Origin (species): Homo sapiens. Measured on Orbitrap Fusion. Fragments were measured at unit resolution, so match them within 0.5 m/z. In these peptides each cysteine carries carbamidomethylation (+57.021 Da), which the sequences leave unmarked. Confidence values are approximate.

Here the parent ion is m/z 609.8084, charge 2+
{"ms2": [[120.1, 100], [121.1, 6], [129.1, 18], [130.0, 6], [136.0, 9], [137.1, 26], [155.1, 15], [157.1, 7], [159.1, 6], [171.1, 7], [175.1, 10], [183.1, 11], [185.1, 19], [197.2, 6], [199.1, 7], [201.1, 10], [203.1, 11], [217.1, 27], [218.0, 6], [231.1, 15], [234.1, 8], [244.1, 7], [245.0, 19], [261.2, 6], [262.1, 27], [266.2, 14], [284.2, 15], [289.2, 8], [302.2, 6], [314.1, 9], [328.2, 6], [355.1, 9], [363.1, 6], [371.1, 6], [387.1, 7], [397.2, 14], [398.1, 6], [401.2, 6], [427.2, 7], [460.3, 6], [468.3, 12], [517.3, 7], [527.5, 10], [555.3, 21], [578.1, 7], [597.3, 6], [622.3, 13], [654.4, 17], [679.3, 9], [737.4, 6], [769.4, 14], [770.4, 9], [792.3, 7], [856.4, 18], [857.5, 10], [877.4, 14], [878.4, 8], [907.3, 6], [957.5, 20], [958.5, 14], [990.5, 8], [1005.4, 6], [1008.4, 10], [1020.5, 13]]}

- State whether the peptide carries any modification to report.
  Yes, the peptide is modified: a heavy SILAC label on K11.

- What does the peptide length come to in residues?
  Peptide length = 11 residues.

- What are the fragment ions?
  137.1 y1-H2O+, 155.1 y1+, 234.1 a2+, 244.1 b2-H2O+, 245.0 b2-NH3+, 262.1 b2+, 266.2 y2-H2O+, 284.2 y2+, 363.1 b3+, 397.2 y3+, 468.3 y4+, 555.3 y5+, 654.4 y6+, 769.4 y7+, 856.4 y8+, 857.5 y8+ M+1, 957.5 y9+, 958.5 y9+ M+1

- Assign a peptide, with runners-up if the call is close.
  FNTSDVSAIEK[+8.0142]
How sure: high
Next best: none in contention